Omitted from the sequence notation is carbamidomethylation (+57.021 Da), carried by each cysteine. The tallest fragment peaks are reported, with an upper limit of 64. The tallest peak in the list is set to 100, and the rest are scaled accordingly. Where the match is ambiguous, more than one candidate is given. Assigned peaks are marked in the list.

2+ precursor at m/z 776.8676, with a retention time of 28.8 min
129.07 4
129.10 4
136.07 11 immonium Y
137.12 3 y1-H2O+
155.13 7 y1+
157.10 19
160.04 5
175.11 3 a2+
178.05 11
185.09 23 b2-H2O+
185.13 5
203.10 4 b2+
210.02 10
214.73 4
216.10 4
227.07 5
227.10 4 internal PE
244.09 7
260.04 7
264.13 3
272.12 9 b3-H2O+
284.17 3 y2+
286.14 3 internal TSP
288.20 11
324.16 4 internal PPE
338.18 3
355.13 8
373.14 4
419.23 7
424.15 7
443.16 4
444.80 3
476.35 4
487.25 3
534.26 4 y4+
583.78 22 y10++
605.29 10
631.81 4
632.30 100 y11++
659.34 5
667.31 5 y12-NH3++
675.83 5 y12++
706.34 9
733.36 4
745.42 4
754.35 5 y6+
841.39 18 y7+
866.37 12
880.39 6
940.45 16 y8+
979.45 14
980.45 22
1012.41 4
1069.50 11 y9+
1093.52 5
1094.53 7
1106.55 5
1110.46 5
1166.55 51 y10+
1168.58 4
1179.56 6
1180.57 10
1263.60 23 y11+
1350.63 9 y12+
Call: TTSPPEVSGYSYEK[Label:13C(6)15N(2)]
Assignment confidence: 0.99
Elemental formula: C62[13C]6H101N13[15N]2O26 | Calculated mass: 1551.7184 Da | Error: +1.4 ppm | Explained intensity: 55% | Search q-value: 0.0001 | From protein: Microtubule-associated protein 1B (MAP1B, P46821) | Species: Homo sapiens | Order not shown by the fragments: G9-Y10, S11-Y12

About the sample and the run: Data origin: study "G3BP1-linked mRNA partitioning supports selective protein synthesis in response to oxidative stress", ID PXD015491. Sample species: Homo sapiens. Recorded for this sample: strain: PC-3; material: cells; extract: streptavidin pull-down of APEX-biotinylated proteins; silac mix: light empty-vector APEX control and heavy APEX-G3BP1. Protein digestion was performed with trypsin. Instrument: Orbitrap Fusion Lumos, HCD.